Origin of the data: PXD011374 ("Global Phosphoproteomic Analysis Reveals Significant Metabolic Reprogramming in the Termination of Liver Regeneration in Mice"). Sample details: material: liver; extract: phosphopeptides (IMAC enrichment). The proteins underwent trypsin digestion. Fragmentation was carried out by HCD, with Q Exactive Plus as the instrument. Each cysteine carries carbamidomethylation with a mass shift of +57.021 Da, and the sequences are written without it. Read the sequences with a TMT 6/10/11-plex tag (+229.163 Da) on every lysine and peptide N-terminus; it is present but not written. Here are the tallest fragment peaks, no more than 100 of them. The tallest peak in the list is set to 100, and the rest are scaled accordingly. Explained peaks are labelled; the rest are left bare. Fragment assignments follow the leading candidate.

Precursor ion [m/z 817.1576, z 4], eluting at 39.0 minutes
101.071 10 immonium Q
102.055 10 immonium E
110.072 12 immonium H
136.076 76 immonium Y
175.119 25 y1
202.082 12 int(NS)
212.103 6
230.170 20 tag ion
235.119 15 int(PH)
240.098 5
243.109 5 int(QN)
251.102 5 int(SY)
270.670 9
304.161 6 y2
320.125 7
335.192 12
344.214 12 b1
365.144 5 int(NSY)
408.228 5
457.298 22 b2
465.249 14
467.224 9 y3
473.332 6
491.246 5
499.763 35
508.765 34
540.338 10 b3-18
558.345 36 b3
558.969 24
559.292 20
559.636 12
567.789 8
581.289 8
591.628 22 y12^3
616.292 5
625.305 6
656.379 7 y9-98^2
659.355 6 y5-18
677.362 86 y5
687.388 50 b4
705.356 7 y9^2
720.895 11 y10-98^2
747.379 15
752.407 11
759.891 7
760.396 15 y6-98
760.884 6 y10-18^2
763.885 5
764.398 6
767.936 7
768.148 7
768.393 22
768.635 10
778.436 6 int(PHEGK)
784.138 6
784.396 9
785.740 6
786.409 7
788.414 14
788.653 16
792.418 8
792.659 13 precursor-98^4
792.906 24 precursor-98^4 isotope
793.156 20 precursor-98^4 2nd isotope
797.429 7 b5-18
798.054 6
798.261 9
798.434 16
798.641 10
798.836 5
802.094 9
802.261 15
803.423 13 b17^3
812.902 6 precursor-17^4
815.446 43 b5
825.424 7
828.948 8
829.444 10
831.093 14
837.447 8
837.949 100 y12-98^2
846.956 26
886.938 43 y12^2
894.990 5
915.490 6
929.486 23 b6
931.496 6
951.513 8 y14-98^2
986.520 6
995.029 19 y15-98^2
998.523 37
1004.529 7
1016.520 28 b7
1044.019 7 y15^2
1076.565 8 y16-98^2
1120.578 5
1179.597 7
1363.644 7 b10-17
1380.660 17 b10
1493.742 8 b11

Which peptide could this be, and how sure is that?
{"NLTEQNSYSNIPHEGKHT(+79.97)PLYER": "99%"}

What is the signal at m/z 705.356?
Peak at m/z 705.356, assigned y9^2: the last 9 residues (GKHTPLYER), charge 2+.

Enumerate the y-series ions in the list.
y1, y2, y3, y5, y9, y12 and y15.